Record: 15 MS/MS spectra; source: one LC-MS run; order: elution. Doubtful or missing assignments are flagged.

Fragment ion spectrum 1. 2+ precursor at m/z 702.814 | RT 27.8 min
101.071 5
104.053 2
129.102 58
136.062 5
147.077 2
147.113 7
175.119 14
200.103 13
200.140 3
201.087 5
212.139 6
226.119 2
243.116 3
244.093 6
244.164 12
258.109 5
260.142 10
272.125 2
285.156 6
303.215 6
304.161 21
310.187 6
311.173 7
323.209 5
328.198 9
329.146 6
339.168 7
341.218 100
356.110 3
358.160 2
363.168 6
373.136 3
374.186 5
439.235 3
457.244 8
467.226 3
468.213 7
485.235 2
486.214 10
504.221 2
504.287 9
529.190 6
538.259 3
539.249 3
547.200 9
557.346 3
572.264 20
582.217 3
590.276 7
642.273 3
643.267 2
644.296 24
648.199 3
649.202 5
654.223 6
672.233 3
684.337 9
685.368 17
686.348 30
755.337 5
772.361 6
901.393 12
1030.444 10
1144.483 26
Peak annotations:
- 175.119: y(1)
- 304.161: y(2)
- 644.296: y(5)
- 772.361: y(6)
- 901.393: y(7)
- 1030.444: y(8)
- 1144.483: y(9)
- 260.142: b(2)
- 374.186: b(3)
- 755.337: y(6)-NH3
- 243.116: b(2)-NH3
- 373.136: int. NEE
- 101.071: imm. Q
- 104.053: imm. M
Peptide: MKNEEQPQDER selected as M+1
Confidence in the match: 99%
Mods: none | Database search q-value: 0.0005 | Taxon: Macaca mulatta | Observed mass: 1403.613 Da (M+1 peak) | Order not fixed by the main ion series: M1-K2, P7-D9

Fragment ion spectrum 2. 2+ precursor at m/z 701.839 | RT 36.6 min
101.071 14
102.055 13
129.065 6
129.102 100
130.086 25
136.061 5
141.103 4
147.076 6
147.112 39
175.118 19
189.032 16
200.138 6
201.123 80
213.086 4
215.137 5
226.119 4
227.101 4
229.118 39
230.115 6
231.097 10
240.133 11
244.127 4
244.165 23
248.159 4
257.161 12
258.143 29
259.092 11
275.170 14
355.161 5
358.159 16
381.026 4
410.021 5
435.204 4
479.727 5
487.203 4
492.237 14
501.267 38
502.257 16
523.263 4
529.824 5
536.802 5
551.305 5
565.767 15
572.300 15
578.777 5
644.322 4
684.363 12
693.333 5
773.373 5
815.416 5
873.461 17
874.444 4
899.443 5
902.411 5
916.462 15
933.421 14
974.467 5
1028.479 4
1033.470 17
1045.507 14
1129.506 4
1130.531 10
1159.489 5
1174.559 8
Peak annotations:
- 147.112: y(1)
- 275.170: y(2)
- 501.267: y(4)
- 572.300: y(5)
- 815.416: y(7)
- 916.462: y(8)
- 1045.507: y(9)
- 523.263: y(9) 2+
- 1174.559: y(10)
- 644.322: y(11) 2+
- 229.118: b(2)
- 358.159: b(3)
- 487.203: b(4)
- 902.411: b(8)
- 129.102: y(1)-H2O
- 130.086: y(1)-NH3
- 257.161: y(2)-H2O
- 258.143: y(2)-NH3
- 899.443: y(8)-NH3
- 1028.479: y(9)-NH3
- 578.777: y(10)-H2O 2+
- 201.123: a(2)
- 693.333: precursor-NH3 2+
- 200.138: int. KA
- 213.086: int. Q[Deamidated]T-H2O
- 227.101: int. PE
- 231.097: int. Q[Deamidated]T
- 244.127: int. DK
- 259.092: int. EQ[Deamidated]
- 355.161: int. PEQ
- 101.071: imm. Q
- 102.055: imm. E
Peptide: DLEQ[Deamidated]TDKAPEQK
Confidence in the match: 99%
Mods: deamidation on Q4 | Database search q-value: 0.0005 | Observed mass: 1401.663 Da | Order not fixed by the main ion series: D6-K7, P9-E10

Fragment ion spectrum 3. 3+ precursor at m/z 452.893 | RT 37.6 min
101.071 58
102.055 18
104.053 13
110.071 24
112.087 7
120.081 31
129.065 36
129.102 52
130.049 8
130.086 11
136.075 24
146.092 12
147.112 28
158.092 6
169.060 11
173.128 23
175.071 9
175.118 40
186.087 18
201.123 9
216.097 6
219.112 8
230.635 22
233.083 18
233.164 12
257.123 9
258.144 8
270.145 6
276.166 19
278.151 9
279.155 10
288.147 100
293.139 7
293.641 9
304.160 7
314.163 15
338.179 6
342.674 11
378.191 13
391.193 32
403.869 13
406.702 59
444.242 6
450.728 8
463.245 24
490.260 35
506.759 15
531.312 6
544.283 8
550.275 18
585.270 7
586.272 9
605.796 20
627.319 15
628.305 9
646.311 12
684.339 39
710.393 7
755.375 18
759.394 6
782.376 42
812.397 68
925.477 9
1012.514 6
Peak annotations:
- 175.118: y(1)
- 304.160: y(2)
- 391.193: y(3)
- 490.260: y(4)
- 627.319: y(5)
- 314.163: y(5) 2+
- 684.339: y(6)
- 342.674: y(6) 2+
- 755.375: y(7)
- 378.191: y(7) 2+
- 812.397: y(8)
- 406.702: y(8) 2+
- 925.477: y(9)
- 463.245: y(9) 2+
- 1012.514: y(10)
- 506.759: y(10) 2+
- 550.275: y(11) 2+
- 129.065: b(2)
- 257.123: b(3)
- 158.092: y(1)-NH3
- 605.796: y(12)-NH3 2+
- 101.071: a(2)
- 173.128: int. SL-CO
- 175.071: int. SS
- 186.087: int. GQ
- 201.123: int. SL
- 216.097: int. QS
- 258.144: int. SLG
- 102.055: imm. E
- 110.071: imm. H
- 112.087: imm. R-NH3
Peptide: AGQSSLGAGHVSER selected as M+1
Confidence in the match: 99%
Mods: none | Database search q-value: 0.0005 | Observed mass: 1355.657 Da (M+1 peak) | Order not fixed by the main ion series: A1-G2

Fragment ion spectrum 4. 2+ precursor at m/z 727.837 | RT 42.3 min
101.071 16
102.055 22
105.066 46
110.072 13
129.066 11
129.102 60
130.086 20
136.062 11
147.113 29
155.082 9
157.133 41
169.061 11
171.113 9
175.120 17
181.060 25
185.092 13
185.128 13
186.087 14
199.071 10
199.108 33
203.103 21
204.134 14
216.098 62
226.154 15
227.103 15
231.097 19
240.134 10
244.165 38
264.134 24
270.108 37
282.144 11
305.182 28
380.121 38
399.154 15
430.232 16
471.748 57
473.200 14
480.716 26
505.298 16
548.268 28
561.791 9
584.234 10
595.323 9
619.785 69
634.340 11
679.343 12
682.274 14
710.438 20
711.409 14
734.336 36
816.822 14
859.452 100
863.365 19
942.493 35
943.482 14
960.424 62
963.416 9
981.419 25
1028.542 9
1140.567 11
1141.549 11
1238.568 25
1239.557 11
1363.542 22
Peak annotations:
- 147.113: y(1)
- 204.134: y(2)
- 305.182: y(3)
- 505.298: y(5)
- 634.340: y(6)
- 859.452: y(8)
- 430.232: y(8) 2+
- 1238.568: y(11)
- 619.785: y(11) 2+
- 216.098: b(2)
- 129.102: y(1)-H2O
- 130.086: y(1)-NH3
- 942.493: y(9)-H3PO4
- 471.748: y(9)-H3PO4 2+
- 199.071: b(2)-NH3
- 380.121: int. PTT[Phospho]
- 101.071: imm. Q
- 102.055: imm. E
Peptide: SQPTT[Phospho]PQETVTGK selected as M+1
Confidence in the match: 90%
Mods: phosphorylation on T5 | Observed mass: 1453.659 Da (M+1 peak) | Order not fixed by the main ion series: S1-Q2, P3-T5, P6-Q7, T9-V10

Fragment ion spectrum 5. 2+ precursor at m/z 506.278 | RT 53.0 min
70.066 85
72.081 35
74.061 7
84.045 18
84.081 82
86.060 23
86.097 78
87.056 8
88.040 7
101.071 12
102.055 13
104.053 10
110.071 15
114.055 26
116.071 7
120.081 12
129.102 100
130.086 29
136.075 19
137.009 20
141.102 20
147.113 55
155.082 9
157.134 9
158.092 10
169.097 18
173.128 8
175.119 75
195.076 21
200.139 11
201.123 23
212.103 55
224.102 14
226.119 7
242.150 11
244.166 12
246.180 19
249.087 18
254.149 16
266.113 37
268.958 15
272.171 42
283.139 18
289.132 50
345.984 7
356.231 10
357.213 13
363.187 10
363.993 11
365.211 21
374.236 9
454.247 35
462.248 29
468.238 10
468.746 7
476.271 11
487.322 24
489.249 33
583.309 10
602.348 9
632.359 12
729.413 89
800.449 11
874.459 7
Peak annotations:
- 147.113: y(1)
- 363.187: y(3)
- 476.271: y(4)
- 632.359: y(6)
- 729.413: y(7)
- 365.211: y(7) 2+
- 800.449: y(8)
- 212.103: b(2)
- 283.139: b(3)
- 129.102: y(1)-H2O
- 130.086: y(1)-NH3
- 195.076: b(2)-NH3
- 266.113: b(3)-NH3
- 87.056: a(1)
- 226.119: int. APG
- 254.149: int. PGV
- 583.309: int. PGVLTN[Deamidated]
- 70.066: imm. P
- 72.081: imm. V
- 74.061: imm. T
- 84.081: imm. K-NH3
- 86.097: imm. L/I
Peptide: NPAPGVLTN[Deamidated]K
Confidence in the match: 98%
Mods: deamidation on N9 | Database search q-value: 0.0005 | Taxon: Macaca mulatta | Observed mass: 1010.541 Da | Order not fixed by the main ion series: N1-P2, G5-V6, T8-N9

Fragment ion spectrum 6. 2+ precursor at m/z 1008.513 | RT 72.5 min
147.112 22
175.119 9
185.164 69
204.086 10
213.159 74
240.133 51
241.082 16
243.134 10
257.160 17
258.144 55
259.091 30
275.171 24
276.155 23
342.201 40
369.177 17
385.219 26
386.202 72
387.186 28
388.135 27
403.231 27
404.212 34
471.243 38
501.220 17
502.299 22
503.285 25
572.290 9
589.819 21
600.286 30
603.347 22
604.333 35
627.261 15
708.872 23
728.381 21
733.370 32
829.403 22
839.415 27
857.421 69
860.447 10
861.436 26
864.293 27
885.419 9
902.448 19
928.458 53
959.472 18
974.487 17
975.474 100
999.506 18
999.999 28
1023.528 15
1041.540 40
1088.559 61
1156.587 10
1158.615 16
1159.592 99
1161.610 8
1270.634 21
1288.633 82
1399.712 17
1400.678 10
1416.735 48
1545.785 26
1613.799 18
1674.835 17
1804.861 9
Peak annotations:
- 147.112: y(1)
- 275.171: y(2)
- 403.231: y(3)
- 502.299: y(4)
- 603.347: y(5)
- 860.447: y(7)
- 975.474: y(8)
- 1088.559: y(9)
- 1159.592: y(10)
- 1288.633: y(11)
- 1416.735: y(12)
- 708.872: y(12) 2+
- 1545.785: y(13)
- 1674.835: y(14)
- 902.448: y(15) 2+
- 213.159: b(2)
- 342.201: b(3)
- 471.243: b(4)
- 600.286: b(5)
- 728.381: b(6)
- 857.421: b(7)
- 928.458: b(8)
- 1041.540: b(9)
- 1156.587: b(10)
- 1613.799: b(14)
- 257.160: y(2)-H2O
- 258.144: y(2)-NH3
- 385.219: y(3)-H2O
- 386.202: y(3)-NH3
- 1270.634: y(11)-H2O
- 1399.712: y(12)-NH3
- 829.403: y(14)-NH3 2+
- 839.415: b(7)-H2O
- 1023.528: b(9)-H2O
- 185.164: a(2)
- 572.290: a(5)
- 999.506: precursor-H2O 2+
- 999.999: precursor-NH3 2+
- 241.082: int. EE-H2O
- 243.134: int. LE
- 259.091: int. EE
- 369.177: int. EEK-H2O
- 387.186: int. EEK
- 388.135: int. EEE
- 501.220: int. LEEE
Peptide: VLEEEKEAIN[Deamidated]QETVQQK
Confidence in the match: 45%
Alternatives: VLEEEKEAINQETVQ[Deamidated]QK (confidence 25%); VLEEEKEAINQ[Deamidated]ETVQQK (confidence 10%); anything else (confidence 20%)
The fragments leave the site open.
Observed mass: 2015.011 Da

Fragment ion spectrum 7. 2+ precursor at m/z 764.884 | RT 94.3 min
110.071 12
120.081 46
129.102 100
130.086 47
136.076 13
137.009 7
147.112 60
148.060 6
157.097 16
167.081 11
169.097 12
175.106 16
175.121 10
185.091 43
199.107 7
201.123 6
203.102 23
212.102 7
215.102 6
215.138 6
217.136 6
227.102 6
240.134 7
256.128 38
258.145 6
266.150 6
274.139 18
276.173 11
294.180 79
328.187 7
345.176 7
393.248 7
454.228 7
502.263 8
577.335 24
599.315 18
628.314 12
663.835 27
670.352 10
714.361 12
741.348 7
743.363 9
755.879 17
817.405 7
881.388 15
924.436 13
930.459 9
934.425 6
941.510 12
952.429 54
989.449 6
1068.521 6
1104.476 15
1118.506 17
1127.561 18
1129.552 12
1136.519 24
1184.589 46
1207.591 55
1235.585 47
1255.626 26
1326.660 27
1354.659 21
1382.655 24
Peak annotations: nothing assigned
Peptide: none found
Observed mass: 1527.753 Da

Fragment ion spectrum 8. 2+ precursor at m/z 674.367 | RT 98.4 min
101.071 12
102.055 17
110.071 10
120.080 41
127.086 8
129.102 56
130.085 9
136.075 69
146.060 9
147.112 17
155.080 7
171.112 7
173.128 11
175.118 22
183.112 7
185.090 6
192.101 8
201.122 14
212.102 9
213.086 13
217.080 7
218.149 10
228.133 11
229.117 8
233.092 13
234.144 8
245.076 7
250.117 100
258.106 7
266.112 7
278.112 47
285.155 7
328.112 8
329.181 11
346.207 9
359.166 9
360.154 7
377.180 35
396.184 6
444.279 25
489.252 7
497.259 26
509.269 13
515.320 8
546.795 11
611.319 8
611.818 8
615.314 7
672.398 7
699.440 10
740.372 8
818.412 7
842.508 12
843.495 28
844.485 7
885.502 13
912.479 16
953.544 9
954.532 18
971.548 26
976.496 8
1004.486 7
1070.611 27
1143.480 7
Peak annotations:
- 147.112: y(1)
- 218.149: y(2)
- 346.207: y(3)
- 843.495: y(8)
- 971.548: y(9)
- 1070.611: y(10)
- 278.112: b(2)
- 377.180: b(3)
- 129.102: y(1)-H2O
- 130.085: y(1)-NH3
- 201.122: y(2)-NH3
- 329.181: y(3)-NH3
- 954.532: y(9)-NH3
- 359.166: b(3)-H2O
- 360.154: b(3)-NH3
- 250.117: a(2)
- 171.112: int. GI
- 228.133: int. VQ
- 229.117: int. IN[Deamidated]
- 285.155: int. VQG
- 101.071: imm. Q
- 136.075: imm. Y
Peptide: NYVQGIN[Deamidated]LVQAK
Confidence in the match: 50%
Alternatives: NYVQ[Deamidated]GINLVQAK (confidence 25%); anything else (confidence 25%)
The fragments leave the site open.
Observed mass: 1346.719 Da

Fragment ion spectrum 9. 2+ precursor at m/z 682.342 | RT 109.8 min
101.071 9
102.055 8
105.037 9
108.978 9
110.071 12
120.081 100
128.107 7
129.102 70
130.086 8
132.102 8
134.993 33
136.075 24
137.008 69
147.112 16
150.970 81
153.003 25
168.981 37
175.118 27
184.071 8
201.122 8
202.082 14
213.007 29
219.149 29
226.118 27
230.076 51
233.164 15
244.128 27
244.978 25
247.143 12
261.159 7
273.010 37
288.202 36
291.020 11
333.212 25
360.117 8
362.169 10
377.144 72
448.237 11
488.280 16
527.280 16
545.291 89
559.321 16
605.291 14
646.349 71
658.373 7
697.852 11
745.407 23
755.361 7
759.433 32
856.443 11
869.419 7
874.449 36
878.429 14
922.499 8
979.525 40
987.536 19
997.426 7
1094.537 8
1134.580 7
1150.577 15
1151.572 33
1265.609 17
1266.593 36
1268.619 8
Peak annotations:
- 147.112: y(1)
- 333.212: y(3)
- 448.237: y(4)
- 545.291: y(5)
- 658.373: y(6)
- 745.407: y(7)
- 874.449: y(8)
- 987.536: y(9)
- 230.076: b(2)
- 377.144: b(3)
- 129.102: y(1)-H2O
- 130.086: y(1)-NH3
- 527.280: y(5)-H2O
- 856.443: y(8)-H2O
- 360.117: b(3)-NH3
- 202.082: a(2)
- 102.055: imm. E
- 120.081: imm. F
Peptide: NDFIESLPN[Deamidated]SVK
Confidence in the match: 99%
Mods: deamidation on N9 | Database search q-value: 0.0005 | Taxon: Macaca mulatta | Observed mass: 1362.669 Da | Order not fixed by the main ion series: N1-D2, S10-V11

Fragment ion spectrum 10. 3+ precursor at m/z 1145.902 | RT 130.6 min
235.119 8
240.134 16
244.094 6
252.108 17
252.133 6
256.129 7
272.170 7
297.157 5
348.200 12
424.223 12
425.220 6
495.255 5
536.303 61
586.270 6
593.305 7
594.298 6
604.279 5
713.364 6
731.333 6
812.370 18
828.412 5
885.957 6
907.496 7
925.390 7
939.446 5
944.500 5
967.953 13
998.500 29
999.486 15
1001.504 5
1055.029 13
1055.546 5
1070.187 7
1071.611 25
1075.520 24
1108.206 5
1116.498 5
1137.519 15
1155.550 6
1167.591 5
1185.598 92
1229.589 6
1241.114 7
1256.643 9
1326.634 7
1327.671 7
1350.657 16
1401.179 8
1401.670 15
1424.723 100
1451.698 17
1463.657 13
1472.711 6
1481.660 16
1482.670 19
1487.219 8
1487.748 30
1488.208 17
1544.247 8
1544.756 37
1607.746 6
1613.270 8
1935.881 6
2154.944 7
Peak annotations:
- 1071.611: y(11)
- 536.303: y(11) 2+
- 1487.748: y(15)
- 828.412: y(17) 2+
- 998.500: y(21) 2+
- 1055.029: y(22) 2+
- 1350.657: y(27) 2+
- 1401.179: y(28) 2+
- 1451.698: y(29) 2+
- 1487.219: y(30) 2+
- 1544.247: y(31) 2+
- 1075.520: y(32) 3+
- 348.200: b(3)
- 1326.634: b(12)
- 1167.591: y(24)-NH3 2+
- 244.094: int. EGG
- 1401.670: y(28) 2+ iso1
- 1544.756: y(31) 2+ iso1
Peptide: LPHNATTGYEELLPEGGPAEATDGSGALQGGLRR selected as M+1
Confidence in the match: 85%
Alternatives: anything else (confidence 15%)
Mods: none | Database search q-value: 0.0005 | Observed mass: 3434.684 Da (M+1 peak) | Order not fixed by the main ion series: L1-P2, G8-L12, P14-G17, P18-A19, E20-D23, G24-R34

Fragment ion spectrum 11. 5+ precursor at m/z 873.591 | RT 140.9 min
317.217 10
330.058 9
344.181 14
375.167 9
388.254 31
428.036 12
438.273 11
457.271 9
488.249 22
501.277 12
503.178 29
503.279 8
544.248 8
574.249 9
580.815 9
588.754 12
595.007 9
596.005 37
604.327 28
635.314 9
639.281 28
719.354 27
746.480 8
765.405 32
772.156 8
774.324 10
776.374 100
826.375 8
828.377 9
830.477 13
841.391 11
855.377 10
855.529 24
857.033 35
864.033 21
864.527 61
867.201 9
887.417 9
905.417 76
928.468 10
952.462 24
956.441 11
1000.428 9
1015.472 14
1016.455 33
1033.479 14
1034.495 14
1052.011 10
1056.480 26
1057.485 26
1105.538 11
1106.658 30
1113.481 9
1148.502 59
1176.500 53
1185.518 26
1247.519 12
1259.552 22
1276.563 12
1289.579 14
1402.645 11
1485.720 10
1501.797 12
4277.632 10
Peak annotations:
- 317.217: y(3)
- 388.254: y(4)
- 503.279: y(5)
- 604.327: y(6)
- 719.354: y(7)
- 776.374: y(8)
- 905.417: y(9)
- 1033.479: y(10)
- 1148.502: y(11)
- 1276.563: y(12)
- 1015.472: y(10)-H2O
- 1016.455: y(10)-NH3
- 503.178: b(4)-NH3
Peptide: QEFDVMEDHAGTYGLGDRKDQEGYTMLQDQEGDTDAGLK selected as M+1
Confidence in the match: 75%
Alternatives: Q[Deamidated]EFDVMEDHAGTYGLGDRKDQEGYTMLQDQEGDTDAGLK (confidence 15%)
Deamidation and a 13C precursor both add about 1 Da.
Observed mass: 4362.919 Da (M+1 peak)

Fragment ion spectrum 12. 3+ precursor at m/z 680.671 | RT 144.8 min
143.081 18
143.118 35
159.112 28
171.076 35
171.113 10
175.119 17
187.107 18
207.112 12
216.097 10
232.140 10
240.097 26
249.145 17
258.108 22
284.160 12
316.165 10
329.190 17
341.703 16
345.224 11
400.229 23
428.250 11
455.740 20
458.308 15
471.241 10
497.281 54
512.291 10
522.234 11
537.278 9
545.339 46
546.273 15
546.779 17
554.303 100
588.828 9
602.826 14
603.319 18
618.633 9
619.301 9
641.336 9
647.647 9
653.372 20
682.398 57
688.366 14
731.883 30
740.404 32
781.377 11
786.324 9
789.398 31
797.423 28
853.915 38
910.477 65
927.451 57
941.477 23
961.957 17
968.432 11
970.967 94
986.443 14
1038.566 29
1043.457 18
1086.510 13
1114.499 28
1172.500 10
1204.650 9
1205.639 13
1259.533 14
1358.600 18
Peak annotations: nothing assigned
Peptide: no confident match
Observed mass: 2038.991 Da

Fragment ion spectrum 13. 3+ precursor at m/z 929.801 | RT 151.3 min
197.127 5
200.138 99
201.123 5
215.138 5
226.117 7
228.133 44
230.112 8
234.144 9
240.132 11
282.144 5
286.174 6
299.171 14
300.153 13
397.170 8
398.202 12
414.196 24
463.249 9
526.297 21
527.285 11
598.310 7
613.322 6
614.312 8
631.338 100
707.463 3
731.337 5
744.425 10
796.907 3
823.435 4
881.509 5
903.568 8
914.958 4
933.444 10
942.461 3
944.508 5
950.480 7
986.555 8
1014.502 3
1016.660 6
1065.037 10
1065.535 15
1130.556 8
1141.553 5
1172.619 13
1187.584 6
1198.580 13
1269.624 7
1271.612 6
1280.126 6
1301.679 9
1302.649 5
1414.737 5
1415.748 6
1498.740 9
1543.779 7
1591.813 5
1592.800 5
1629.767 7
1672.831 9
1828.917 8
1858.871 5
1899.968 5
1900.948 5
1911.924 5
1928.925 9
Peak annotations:
- 234.144: y(2)
- 463.249: y(4)
- 631.338: y(6)
- 744.425: y(7)
- 986.555: y(9)
- 1172.619: y(11)
- 1301.679: y(12)
- 1414.737: y(13)
- 1543.779: y(14)
- 1672.831: y(15)
- 1828.917: y(17)
- 914.958: y(17) 2+
- 1899.968: y(18)
- 950.480: y(18) 2+
- 1014.502: y(19) 2+
- 1065.037: y(20) 2+
- 1130.556: y(21) 2+
- 1280.126: y(24) 2+
- 228.133: b(2)
- 299.171: b(3)
- 414.196: b(4)
- 527.285: b(5)
- 613.322: y(6)-H2O
- 614.312: y(6)-NH3
- 1271.612: y(24)-NH3 2+
- 282.144: b(3)-NH3
- 397.170: b(4)-NH3
- 200.138: a(2)
- 230.112: int. TQ
- 300.153: int. IAD
- 398.202: int. PATQ
- 526.297: int. PATQK
- 1065.535: y(20) 2+ iso1
- 1415.748: y(13) iso1
Peptide: NIADLMTQAGVEELEGENKIPATQKS selected as M+1
Confidence in the match: 99%
Mods: none | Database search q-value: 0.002 | Observed mass: 2786.381 Da (M+1 peak) | Order not fixed by the main ion series: N1-I2, G10-V11, G16-E17, N18-K19, P21-A22, T23-Q24, K25-S26

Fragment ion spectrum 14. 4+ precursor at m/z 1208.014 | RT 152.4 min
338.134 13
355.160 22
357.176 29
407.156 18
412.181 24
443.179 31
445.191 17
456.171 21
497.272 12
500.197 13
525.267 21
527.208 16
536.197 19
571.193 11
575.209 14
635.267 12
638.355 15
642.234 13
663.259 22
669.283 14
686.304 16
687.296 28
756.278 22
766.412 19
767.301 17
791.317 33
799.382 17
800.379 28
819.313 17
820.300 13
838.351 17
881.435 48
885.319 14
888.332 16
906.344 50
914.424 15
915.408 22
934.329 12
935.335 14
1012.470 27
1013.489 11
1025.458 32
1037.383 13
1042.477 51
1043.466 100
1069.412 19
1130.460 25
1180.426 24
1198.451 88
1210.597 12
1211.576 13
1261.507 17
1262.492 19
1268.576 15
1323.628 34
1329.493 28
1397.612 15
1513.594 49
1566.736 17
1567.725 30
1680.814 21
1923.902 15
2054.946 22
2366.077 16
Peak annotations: nothing assigned
Peptide: no confident match
Observed mass: 4828.027 Da

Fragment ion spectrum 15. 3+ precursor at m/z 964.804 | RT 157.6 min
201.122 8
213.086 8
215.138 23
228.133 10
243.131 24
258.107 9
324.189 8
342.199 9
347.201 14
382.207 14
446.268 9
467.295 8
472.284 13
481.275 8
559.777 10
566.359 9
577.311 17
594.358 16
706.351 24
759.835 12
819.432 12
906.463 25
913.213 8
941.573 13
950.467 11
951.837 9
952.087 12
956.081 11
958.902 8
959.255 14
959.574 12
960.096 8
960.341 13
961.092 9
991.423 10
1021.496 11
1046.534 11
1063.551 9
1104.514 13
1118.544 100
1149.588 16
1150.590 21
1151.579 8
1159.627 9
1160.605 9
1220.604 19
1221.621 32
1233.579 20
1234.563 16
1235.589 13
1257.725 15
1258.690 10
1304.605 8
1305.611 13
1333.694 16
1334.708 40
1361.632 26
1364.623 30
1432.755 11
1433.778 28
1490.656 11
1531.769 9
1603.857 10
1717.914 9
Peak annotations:
- 347.201: y(3)
- 446.268: y(4)
- 577.311: y(5)
- 706.351: y(6)
- 819.432: y(7)
- 906.463: y(8)
- 1021.496: y(9)
- 1118.544: y(10)
- 559.777: y(10) 2+
- 1233.579: y(11)
- 1304.605: y(12)
- 1361.632: y(13)
- 1490.656: y(14)
- 243.131: b(2)
- 342.199: b(3)
- 1046.534: b(9)
- 1159.627: b(10)
- 1531.769: b(13)
- 324.189: b(3)-H2O
- 215.138: a(2)
- 258.107: int. EGA
Peptide: ELVQSVKDFLN[Deamidated]QEGADPDSIEMVATR
Confidence in the match: 55%
Alternatives: ELVQSVKDFLNQEGADPDSIEMVATR selected as M+1 (confidence 20%); ELVQSVKDFLNQ[Deamidated]EGADPDSIEMVATR (confidence 15%)
Deamidation and a 13C precursor both add about 1 Da.
Taxon: Macaca mulatta | Observed mass: 2891.390 Da

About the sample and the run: The study covers Macaca mulatta and Rattus norvegicus. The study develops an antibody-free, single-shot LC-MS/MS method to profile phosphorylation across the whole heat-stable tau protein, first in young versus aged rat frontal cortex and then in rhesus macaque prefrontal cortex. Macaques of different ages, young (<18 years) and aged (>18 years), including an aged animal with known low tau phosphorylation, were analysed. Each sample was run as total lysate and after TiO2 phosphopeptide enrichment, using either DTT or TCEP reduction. Sample details: material: dorsolateral prefrontal cortex; time: 25.3 years of age; age group: aged; extract: heat-stable fraction, total lysate (unenriched). The protease used was trypsin. The instrument used was Q Exactive.